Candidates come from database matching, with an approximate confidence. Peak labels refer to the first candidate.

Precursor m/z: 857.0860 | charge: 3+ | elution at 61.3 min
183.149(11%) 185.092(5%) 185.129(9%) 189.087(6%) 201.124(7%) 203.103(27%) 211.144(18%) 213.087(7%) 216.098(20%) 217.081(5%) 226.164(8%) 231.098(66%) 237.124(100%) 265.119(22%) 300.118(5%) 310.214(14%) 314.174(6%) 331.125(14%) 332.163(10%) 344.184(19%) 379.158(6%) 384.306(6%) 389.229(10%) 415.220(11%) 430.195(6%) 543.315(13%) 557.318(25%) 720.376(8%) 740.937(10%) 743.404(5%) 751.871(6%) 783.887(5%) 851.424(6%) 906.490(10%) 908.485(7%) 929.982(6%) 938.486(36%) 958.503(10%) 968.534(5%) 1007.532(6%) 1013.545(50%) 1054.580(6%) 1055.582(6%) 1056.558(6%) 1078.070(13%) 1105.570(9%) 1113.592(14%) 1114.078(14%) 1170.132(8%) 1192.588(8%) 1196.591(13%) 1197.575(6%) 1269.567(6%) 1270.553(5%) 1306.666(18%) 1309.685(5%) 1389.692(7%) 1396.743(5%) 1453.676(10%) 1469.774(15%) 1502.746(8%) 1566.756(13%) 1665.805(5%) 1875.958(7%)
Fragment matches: 237.124 (a2), 938.486 (y16^2), 265.119 (b2), 310.214 (int VPL), 331.125 (int NTD), 1566.756 (y13), 958.503 (y8), 1453.676 (y12), 906.490 (y16-64^2), 1105.570 (y9), 1192.588 (y10), 1875.958 (y16), 851.424 (p-17^3), 379.158 (b3), 384.306 (y3), 929.982 (y16-17^2), 430.195 (int NTDV), 743.404 (y6), 1665.805 (y14), 783.887 (y13^2)
Plausible peptides:
1) TYNTDVPLVLM(ox)NSFNTDEDTK(+4)K(+4), 90%
Modified residues: oxidation on M11, a SILAC label on K21 and a SILAC label on K22
Elemental formula: C110H165[2H]8N27O41S
Monoisotopic mass: 2568.2505 Da
Error: -5.6 ppm
Intensity explained: 36%
Bond coverage: 11 of 21
Protein: UTP--glucose-1-phosphate uridylyltransferase (UGP2, Q16851)
Location: 152-173
Taxon: Homo sapiens
Observed mass: 2568.236 Da
Residues whose order the peaks leave open: T1-Y2, T4-V6, P7-L8, M11-N12, N15-T16, D17-D19, T20-K22

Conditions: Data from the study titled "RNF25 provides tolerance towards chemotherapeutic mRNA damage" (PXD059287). This sample is of Homo sapiens origin. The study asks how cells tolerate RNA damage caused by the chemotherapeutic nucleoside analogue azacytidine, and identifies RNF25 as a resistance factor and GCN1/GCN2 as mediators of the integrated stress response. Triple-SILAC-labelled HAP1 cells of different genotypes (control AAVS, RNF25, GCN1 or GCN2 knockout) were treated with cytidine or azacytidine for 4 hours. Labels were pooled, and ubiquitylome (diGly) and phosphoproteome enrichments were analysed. Sample conditions: strain: HAP1; material: cells; dose: 5 µM; time: 4 hours; extract: diGly (ubiquitin remnant) peptide enrichment. The protein sample was treated with trypsin for digestion. Instrument: Q Exactive Plus; fragmentation: HCD.